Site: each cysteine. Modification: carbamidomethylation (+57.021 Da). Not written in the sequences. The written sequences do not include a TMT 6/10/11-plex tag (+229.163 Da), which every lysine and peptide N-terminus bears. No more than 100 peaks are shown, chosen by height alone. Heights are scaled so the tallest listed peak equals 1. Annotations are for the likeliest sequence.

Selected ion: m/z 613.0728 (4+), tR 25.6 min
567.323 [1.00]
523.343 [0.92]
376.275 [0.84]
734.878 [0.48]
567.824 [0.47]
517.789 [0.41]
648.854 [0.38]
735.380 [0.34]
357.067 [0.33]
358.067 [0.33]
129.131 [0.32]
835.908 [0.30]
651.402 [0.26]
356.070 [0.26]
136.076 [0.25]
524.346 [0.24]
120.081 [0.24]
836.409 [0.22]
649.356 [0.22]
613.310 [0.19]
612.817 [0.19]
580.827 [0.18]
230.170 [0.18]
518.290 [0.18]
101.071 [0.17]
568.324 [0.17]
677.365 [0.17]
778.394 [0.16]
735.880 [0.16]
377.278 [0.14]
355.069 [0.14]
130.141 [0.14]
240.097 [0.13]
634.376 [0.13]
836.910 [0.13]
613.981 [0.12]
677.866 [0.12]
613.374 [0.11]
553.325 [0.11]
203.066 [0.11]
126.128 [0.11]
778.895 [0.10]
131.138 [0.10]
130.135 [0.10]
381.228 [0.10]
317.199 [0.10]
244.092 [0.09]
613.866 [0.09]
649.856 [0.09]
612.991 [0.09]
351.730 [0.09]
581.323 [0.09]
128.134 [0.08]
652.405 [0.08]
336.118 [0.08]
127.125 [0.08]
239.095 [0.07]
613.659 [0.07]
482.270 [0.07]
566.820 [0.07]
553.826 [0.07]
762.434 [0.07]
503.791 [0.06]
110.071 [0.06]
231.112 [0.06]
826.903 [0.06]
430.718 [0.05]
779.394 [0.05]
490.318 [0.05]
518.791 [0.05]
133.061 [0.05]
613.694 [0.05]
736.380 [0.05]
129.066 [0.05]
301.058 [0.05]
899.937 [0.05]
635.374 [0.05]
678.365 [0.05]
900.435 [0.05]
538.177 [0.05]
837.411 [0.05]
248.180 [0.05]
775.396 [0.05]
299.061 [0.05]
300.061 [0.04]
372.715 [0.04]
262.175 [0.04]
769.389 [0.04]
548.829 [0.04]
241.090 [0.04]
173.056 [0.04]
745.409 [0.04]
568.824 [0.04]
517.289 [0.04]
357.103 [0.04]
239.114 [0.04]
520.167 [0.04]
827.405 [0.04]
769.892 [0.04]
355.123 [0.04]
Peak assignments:
m/z 376.275: y1+
m/z 523.343: y2+
m/z 262.175: y2++
m/z 651.402: y3+
m/z 351.730: b2++
m/z 482.270: b4++
m/z 517.789: b5++
m/z 567.323: b6++
m/z 648.854: b7++
m/z 677.365: b8++
m/z 734.878: b9++
m/z 778.394: b10++
m/z 835.908: b11++
m/z 899.937: b12++
m/z 634.376: y3-NH3+
m/z 762.434: y4-NH3+
m/z 769.389: b10-H2O++
m/z 826.903: b11-H2O++
m/z 173.056: GD internal
m/z 203.066: DS internal
m/z 244.092: DQ internal
m/z 336.118: YGD internal
m/z 101.071: immonium Q
m/z 120.081: immonium F
m/z 136.076: immonium Y
m/z 230.170: cleaved tag
m/z 126.128: tag reporter
m/z 127.125: tag reporter
m/z 128.134: tag reporter
m/z 129.131: tag reporter
m/z 130.135: tag reporter
m/z 130.141: tag reporter
m/z 131.138: tag reporter
m/z 377.278: y1+ isotope
m/z 518.290: b5++ isotope
m/z 518.791: b5++ 2nd isotope
m/z 524.346: y2+ isotope
m/z 567.824: b6++ isotope
m/z 568.324: b6++ 2nd isotope
m/z 568.824: b6++ 3rd isotope
m/z 635.374: y3-NH3+ isotope
m/z 649.356: b7++ isotope
m/z 649.856: b7++ 2nd isotope
m/z 652.405: y3+ isotope
m/z 677.866: b8++ isotope
m/z 678.365: b8++ 2nd isotope
m/z 735.380: b9++ isotope
m/z 735.880: b9++ 2nd isotope
m/z 736.380: b9++ 3rd isotope
m/z 769.892: b10-H2O++ isotope
m/z 778.895: b10++ isotope
m/z 779.394: b10++ 2nd isotope
m/z 827.405: b11-H2O++ isotope
m/z 836.409: b11++ isotope
m/z 836.910: b11++ 2nd isotope
m/z 837.411: b11++ 3rd isotope
m/z 900.435: b12++ isotope
Candidate sequences:
  KDCTAVYGDSDQQFK, probability 0.99
Modified residues: only the fixed ones | Theoretical neutral mass: 2448.2564 Da | Precursor error: +2.3 ppm | Explained intensity: 73% | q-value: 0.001 | Protein: ABC transporter substrate-binding protein (DQK91_15525, A0A6P1ZGX9) | Residues: 21-35 | Observed mass: 2448.262 Da | Specificity: one end was not made by the enzyme

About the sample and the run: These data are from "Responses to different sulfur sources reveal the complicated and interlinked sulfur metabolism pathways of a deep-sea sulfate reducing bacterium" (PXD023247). The sample material stems from Oceanidesulfovibrio marinus. Recorded for this sample: run type: fraction series; strain: CS1; material: cells. Protein digestion was performed with trypsin. MS instrument: Q Exactive Plus | fragmentation: HCD.